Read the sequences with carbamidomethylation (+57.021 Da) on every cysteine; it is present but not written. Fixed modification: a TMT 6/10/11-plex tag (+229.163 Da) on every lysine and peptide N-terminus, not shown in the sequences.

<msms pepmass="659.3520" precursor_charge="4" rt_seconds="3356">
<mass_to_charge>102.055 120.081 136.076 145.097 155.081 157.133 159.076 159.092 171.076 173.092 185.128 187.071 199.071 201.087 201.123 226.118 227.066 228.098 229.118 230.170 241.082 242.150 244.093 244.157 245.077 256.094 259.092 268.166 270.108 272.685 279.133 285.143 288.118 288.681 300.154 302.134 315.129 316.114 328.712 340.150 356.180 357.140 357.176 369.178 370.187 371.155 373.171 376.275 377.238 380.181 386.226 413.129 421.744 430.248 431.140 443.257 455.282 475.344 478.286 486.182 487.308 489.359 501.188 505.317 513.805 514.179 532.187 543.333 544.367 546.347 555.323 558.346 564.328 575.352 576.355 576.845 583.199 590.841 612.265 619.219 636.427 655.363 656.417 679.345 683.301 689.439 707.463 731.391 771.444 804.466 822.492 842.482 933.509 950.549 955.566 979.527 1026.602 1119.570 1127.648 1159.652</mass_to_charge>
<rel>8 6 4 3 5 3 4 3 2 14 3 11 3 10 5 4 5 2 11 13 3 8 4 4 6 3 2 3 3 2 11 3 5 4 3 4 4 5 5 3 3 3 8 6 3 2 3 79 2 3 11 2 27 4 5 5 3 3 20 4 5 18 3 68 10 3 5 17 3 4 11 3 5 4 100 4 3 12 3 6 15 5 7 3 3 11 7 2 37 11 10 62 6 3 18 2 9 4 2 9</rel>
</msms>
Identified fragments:
376.275: y1
505.317: y2
576.355: y3
288.681: y3++
689.439: y4
804.466: y5
933.509: y6
1119.570: y8
430.248: b2
543.333: b3
656.417: b4
771.444: b5
842.482: b6
955.566: b7
1026.602: b8
1127.648: b9
487.308: y2-H2O
244.157: y2-H2O++
558.346: y3-H2O
145.097: int. AT-CO
155.081: int. AT-H2O
157.133: int. AI-CO
159.076: int. TG
173.092: int. AT
185.128: int. AI
187.071: int. DA
201.087: int. AE
201.123: int. LD-CO
227.066: int. ED-H2O
229.118: int. LD
241.082: int. EE-H2O
245.077: int. ED
259.092: int. EE
270.108: int. AES-H2O
288.118: int. AES
300.154: int. LDA
302.134: int. TAE
316.114: int. GEE
373.171: int. ATAE
431.140: int. GEED
102.055: immonium E
230.170: intact tag
Proposed peptide: EAILDAIATAESTGEEDIAEK (confident)
PTMs: only the fixed ones; Calculated monoisotopic mass: 2633.3689 Da; Precursor error: +3.8 ppm; Matched intensity: 64%; Bonds covered: 15 of 20; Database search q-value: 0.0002; Species: Oceanidesulfovibrio marinus; Measured neutral mass: 2633.379 Da; Residues the ladder does not order: E1-A2, A10-T13, G14-E15

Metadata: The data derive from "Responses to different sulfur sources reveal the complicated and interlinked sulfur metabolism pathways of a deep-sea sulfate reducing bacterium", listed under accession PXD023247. This one is from Oceanidesulfovibrio marinus. The sample: run type: fraction series; strain: CS1; material: cells. Protease used: trypsin. MS2 spectra: HCD, acquired on Q Exactive Plus.